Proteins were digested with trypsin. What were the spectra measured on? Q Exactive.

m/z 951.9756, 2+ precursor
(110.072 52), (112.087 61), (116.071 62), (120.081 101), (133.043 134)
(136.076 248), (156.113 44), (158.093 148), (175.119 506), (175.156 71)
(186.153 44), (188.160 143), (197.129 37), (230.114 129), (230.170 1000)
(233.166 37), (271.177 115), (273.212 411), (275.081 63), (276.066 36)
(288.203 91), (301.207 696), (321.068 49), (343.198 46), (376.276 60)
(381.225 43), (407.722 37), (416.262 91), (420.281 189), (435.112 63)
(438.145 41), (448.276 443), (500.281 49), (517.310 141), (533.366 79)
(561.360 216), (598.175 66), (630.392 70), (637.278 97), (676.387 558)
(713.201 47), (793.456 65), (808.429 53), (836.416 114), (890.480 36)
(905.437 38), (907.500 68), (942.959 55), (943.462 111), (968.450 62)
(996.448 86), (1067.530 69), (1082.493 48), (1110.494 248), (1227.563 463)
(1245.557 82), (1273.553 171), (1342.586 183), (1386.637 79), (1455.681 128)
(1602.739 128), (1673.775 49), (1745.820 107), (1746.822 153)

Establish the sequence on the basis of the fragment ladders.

Precursor (2+) at m/z 951.9756: neutral mass 1901.937 Da.

y series, reading in from the C-terminus, initial value water plus a proton (19.018):
y1 175.119: +156.101 = R
y2 288.203: +113.084 = L/I
y3 416.262: +128.059 = Q
y4 517.310: +101.048 = T
y5 630.392: +113.082 = L/I
y6 793.456: +163.064 = Y
y7 907.500: +114.044 = N
y8 1067.530: +160.030 = C(+57.02)
y9 1227.563: +160.033 = C(+57.02)
y10 1342.586: +115.023 = D
y11 1455.681: +113.095 = L/I
y12 1602.739: +147.058 = F
From the last y ion to the whole peptide (MH+): 300.20 = A with the terminal +229.16

b series, N-terminal residue first, counted from a proton (1.007):
b1 301.207: +300.200 = A with the terminal +229.16
b2 448.276: +147.069 = F
b3 561.360: +113.084 = L/I
b4 676.387: +115.027 = D
b5 836.416: +160.029 = C(+57.02)
b6 996.448: +160.032 = C(+57.02)
b7 1110.494: +114.046 = N
b8 1273.553: +163.059 = Y
b9 1386.637: +113.084 = L/I

Spectrum assigned to [TMT6plex]-AFLDC[Carbamidomethyl]C[Carbamidomethyl]NYITQLR (calc. 1901.933 Da). Telling L from I takes more than these masses.

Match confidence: 99%
Peaks accounted for:
112.087 R-NH3 immonium
120.081 F immonium
133.043 C(cam) immonium
136.076 Y immonium
158.093 y1-NH3
175.119 y1
230.114 internal TQ
230.170 tag ion
271.177 y2-NH3
273.212 a1
275.081 internal C[Carbamidomethyl]N
276.066 internal DC[Carbamidomethyl]
288.203 y2
301.207 b1
321.068 internal C[Carbamidomethyl]C[Carbamidomethyl]
343.198 internal ITQ
416.262 y3
420.281 a2
435.112 internal C[Carbamidomethyl]C[Carbamidomethyl]N
438.145 internal C[Carbamidomethyl]NY
448.276 b2
500.281 y4-NH3
517.310 y4
533.366 a3
561.360 b3
598.175 internal C[Carbamidomethyl]C[Carbamidomethyl]NY
630.392 y5
676.387 b4
793.456 y6
836.416 b5
890.480 y7-NH3
907.500 y7
943.462 precursor-NH3++
968.450 a6
996.448 b6
1067.530 y8
1082.493 a7
1110.494 b7
1227.563 y9
1245.557 a8
1273.553 b8
1342.586 y10
1386.637 b9
1455.681 y11
1602.739 y12